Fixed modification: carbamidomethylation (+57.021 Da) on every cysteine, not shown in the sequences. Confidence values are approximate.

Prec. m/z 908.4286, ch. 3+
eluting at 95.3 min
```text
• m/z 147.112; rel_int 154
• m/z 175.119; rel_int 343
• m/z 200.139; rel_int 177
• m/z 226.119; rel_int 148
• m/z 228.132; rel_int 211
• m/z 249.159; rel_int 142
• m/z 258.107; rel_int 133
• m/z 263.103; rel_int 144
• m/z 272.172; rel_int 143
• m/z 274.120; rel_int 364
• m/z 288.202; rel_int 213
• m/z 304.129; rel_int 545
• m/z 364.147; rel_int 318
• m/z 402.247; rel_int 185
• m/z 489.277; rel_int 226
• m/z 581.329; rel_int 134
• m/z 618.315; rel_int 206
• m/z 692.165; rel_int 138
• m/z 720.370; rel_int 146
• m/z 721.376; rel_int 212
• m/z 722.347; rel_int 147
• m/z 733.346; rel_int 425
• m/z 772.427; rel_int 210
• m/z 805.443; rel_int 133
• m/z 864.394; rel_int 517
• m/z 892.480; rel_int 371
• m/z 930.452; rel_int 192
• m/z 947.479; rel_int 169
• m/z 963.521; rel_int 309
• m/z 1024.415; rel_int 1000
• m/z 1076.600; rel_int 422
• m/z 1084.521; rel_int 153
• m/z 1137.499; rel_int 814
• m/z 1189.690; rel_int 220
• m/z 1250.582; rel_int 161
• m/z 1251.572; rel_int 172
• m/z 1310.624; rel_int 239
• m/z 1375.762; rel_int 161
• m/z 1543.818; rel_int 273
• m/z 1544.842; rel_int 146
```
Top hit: QVTKEDFVTFDYILCMDESNLR
P(correct): 99%
PTMs: only the fixed ones; Elemental formula: C119H183N29O40S2; Calculated monoisotopic mass: 2722.2619 Da; Mass error: +0.8 ppm; Cleavages seen: 13 of 21; Order not shown by the fragments: Q1-V2, T3-V8, T9-D11
Assignments: 1024.415 = y8, 1137.499 = y9, 864.394 = y7, 733.346 = y6, 274.120 = int. LC, 175.119 = y1, 364.147 = int. TFD, 1310.624 = b11, 489.277 = y4, 288.202 = y2, 228.132 = b2, 618.315 = y5, 930.452 = b15^2, 402.247 = y3, 200.139 = a2, 947.479 = b8, 1250.582 = y10, 263.103 = int. DF

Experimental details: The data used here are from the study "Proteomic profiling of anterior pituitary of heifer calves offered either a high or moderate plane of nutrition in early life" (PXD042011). The sample under study is from Bos taurus. Frozen pituitary tissue was bead-homogenised and the protein extracted, then digested with the PreOmics iST kit. Label-free LC-MS/MS used an M-Class UPLC coupled to a Q Exactive HF-X in random order. Proteins were quantified with MaxQuant. The sample: material: anterior pituitary; time: 21 weeks of age. Cleavage enzyme: trypsin. MS/MS fragmentation: HCD.